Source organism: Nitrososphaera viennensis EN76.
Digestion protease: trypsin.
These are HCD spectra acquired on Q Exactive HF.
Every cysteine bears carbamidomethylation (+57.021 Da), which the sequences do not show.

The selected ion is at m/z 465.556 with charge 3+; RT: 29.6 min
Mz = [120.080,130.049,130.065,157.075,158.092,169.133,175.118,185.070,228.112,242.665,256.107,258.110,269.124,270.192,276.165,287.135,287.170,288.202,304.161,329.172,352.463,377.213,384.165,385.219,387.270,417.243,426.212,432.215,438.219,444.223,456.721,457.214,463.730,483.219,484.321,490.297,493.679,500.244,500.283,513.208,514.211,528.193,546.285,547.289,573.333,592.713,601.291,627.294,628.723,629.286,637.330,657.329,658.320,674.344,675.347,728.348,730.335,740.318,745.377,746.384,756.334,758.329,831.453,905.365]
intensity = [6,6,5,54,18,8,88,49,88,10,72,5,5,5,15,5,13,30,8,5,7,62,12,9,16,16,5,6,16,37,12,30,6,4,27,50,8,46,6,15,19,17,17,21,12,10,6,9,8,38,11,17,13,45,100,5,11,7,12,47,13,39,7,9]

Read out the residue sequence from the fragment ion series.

The precursor appears at m/z 465.556 with charge 3+; its neutral mass is 1393.646 Da.

Beginning at water plus a proton (19.018), read the y ions from the C-terminus:
y1 175.118: +156.100 = R
y2 276.165: +101.047 = T
y3 377.213: +101.048 = T
y4 490.297: +113.084 = L/I
y5 637.330: +147.033 = M(+15.99)
Last y ion to whole peptide (MH+): 757.32 = an open gap

b ladder, read from the N-terminal end, beginning with a proton (1.007):
b2 270.192: +269.185 = a gap consistent with L/I + R
b3 385.219: +115.027 = D
b4 500.244: +115.025 = D
b5 629.286: +129.042 = E
b6 758.329: +129.043 = E
b7 905.365: +147.036 = M(+15.99)

From these steps alone: (269.185 Da)DDEEM[Oxidation]LTTR. L is written for L/I.

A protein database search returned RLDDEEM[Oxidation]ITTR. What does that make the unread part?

Gap 269.185 -> RL (269.185)
Its calculated mass is 1393.651 Da, and the precursor gives 1393.646.

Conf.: secure
Explained peaks:
y1: 175.118
y2: 276.165
y3: 377.213
y4: 490.297
y5: 637.330
b2: 270.192
b3: 385.219
b4: 500.244
b5: 629.286
b6: 758.329
b7: 905.365
y1-NH3: 158.092
y5-CH4SO: 573.333
b4-NH3: 483.219
b6-H2O: 740.318
a5: 601.291
a6: 730.335
parent-CH4SO^3: 444.223